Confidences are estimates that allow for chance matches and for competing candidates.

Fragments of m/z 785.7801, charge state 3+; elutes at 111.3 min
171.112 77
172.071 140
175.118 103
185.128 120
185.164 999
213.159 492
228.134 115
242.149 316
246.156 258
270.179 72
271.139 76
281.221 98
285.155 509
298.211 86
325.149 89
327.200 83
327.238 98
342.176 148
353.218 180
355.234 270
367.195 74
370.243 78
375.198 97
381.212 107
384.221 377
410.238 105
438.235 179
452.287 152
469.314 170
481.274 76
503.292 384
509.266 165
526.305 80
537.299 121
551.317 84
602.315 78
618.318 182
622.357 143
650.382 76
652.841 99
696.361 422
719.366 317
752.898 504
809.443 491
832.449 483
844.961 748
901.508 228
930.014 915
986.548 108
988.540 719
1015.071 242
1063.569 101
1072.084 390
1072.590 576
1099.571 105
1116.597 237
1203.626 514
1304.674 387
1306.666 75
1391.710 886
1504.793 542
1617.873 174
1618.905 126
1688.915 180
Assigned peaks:
mz,ion
171.112,int GL
172.071,int NG
175.118,y1
185.128,int IA
185.164,a2
213.159,b2
228.134,int LN
242.149,int GIA
246.156,y2
270.179,int GVL
285.155,int LNG
298.211,int IAI
327.200,b3
342.176,int NGLG
355.234,int LGIA
367.195,b4-NH3
375.198,y3
384.221,b4
503.292,y4
537.299,b6-NH3
602.315,y11 2+
618.318,y5
650.382,b7-NH3
652.841,y12 2+
696.361,y13 2+
719.366,y6
752.898,y14 2+
809.443,y15 2+
832.449,y7
844.961,y16 2+
901.508,y17 2+
930.014,y18 2+
986.548,y19 2+
988.540,y9
1015.071,y20 2+
1063.569,y21-NH3 2+
1072.084,y21 2+
1072.590,y21 2+ isotope
1099.571,y10-NH3
1116.597,y10
1203.626,y11
1304.674,y12
1391.710,y13
1504.793,y14
1617.873,y15
1688.915,y16
First choice: VLNGLGIAILSTSQGVLTDKEAR 99%
Modified residues: none
Chemical formula: C102H179N29O34
Calculated mass: 2354.3169 Da
From protein: Small ribosomal subunit protein uS8 (rpsH, A0ABM5M3R0)
Taxon: Bacillus atrophaeus

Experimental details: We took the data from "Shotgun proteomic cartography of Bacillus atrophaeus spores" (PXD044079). The sample analysed here came from Bacillus atrophaeus ATCC 9372. Sample details: strain: ATCC 9372; material: spores; extract: SDS-PAGE single band, trypsin digest. For digestion, trypsin was used. Which instrument? Q Exactive HF.